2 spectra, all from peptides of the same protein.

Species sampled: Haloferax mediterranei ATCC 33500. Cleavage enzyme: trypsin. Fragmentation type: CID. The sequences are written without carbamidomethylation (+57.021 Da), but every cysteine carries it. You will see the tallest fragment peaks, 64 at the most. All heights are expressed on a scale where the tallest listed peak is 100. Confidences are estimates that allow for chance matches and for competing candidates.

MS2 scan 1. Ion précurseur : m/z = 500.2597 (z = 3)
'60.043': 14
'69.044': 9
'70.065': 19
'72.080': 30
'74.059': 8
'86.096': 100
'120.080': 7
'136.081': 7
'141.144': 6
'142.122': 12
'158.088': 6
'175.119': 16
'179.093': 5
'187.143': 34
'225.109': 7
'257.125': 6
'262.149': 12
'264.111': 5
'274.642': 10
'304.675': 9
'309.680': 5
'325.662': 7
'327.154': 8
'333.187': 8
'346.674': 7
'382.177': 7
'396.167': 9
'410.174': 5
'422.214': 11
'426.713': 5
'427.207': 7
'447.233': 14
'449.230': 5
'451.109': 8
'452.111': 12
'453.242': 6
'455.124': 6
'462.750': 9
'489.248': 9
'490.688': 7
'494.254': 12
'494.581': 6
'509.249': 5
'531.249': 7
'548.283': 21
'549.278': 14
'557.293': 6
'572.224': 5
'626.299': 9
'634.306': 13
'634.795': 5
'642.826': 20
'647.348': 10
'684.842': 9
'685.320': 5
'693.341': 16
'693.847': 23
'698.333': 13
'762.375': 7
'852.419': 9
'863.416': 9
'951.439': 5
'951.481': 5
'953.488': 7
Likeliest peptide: LTGNHITDVTNASR [almost certain]
Peak labels:
60.043  Imm-S
72.080  Imm-V
74.059  Imm-T
86.096  Imm-L/I
175.119  y1
187.143  a2
262.149  y2
274.642  y5++
333.187  y3
422.214  internal GNHI
426.713  b8++
447.233  y4
494.254  precursor-H2O+++
494.581  precursor-NH3+++
531.249  y5-NH3
548.283  y5
557.293  y10++
634.306  y12-NH3++
642.826  y12++
647.348  y6
684.842  y13-NH3++
693.341  y13++
693.847  y13++ isotope
762.375  y7
852.419  b8
863.416  y8
951.481  b9

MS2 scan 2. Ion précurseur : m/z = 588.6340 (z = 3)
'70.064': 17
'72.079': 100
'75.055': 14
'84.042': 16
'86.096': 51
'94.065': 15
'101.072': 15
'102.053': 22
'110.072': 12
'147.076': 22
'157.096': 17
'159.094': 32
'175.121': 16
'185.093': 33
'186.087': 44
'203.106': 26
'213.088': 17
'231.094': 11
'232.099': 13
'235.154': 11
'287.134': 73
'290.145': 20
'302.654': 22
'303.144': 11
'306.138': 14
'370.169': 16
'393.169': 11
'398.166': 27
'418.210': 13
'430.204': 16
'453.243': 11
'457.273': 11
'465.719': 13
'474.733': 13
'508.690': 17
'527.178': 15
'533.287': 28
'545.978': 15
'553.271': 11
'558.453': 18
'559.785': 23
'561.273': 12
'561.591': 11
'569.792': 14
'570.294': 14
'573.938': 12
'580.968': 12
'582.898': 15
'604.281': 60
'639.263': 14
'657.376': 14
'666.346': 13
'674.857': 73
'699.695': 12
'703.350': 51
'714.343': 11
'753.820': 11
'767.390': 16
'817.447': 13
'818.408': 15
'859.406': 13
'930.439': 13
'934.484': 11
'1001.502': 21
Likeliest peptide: ETGQPIHNAIVWQDR [almost certain]
Peak labels:
70.064  Imm-P
72.079  Imm-V
86.096  Imm-L/I
101.072  Imm-Q
110.072  Imm-H
159.094  Imm-W
175.121  y1
186.087  internal GQ
203.106  a2
213.088  b2-H2O
231.094  b2
287.134  internal TGQ
290.145  y2
398.166  b4-H2O
418.210  y3
430.204  b8-H2O++
465.719  b9-H2O++
474.733  b9++
561.273  y9-NH3++
569.792  y9++
570.294  y9++ isotope
604.281  y4
666.346  y11-NH3++
674.857  y11++
703.350  y5
767.390  y13++
859.406  b8-H2O
930.439  b9-H2O
1001.502  y8

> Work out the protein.
Glycerol kinase (glpK, I3R4Z8).

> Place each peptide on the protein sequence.
ETGQPIHNAIVWQDR (93-107), LTGNHITDVTNASR (184-197).

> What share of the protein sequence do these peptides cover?
Of the 512 residues in the protein, the peptides cover 29, or 6%.